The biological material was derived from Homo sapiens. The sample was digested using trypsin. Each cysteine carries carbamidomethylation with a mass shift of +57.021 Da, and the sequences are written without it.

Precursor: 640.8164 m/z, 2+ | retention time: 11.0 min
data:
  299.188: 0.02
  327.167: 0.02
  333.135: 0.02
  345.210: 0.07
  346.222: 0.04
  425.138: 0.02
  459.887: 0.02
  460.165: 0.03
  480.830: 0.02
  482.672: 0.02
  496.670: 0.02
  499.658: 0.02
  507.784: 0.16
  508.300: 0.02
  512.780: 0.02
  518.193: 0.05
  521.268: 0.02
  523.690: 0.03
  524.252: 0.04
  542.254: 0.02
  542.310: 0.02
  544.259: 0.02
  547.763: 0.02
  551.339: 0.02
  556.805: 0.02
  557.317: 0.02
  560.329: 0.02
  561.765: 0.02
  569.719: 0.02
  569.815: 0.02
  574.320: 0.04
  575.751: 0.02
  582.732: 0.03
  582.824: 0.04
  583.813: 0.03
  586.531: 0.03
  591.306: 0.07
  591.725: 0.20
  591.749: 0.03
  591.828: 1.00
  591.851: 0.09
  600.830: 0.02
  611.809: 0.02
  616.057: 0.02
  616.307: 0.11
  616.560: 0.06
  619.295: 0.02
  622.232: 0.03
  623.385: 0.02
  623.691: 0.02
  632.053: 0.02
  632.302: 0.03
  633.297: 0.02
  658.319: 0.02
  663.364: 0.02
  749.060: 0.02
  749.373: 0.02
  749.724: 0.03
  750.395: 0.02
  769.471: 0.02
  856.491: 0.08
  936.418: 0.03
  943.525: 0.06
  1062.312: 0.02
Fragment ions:
345.210,y3
769.471,y7
856.491,y8
943.525,y9
507.784,y10²⁺
557.317,y11²⁺
425.138,b4
936.418,b9
623.385,y6-H2O
327.167,b4-H3PO4
542.254,b6-H3PO4
622.232,b6-H2O
591.828,p-H3PO4²⁺
632.302,p-NH3²⁺
Rank 1: S(+79.97)VASSQPAKPTK
Confidence in the match: 0.99
Modified residues: phosphorylation on S1; Chemical formula: C51H90N15O21P; Precursor error: +0.7 ppm; Explained intensity: 50%; Species: Homo sapiens; Neutral mass: 1279.618 Da; Residues the ladder does not order: Q6-K9, P10-K12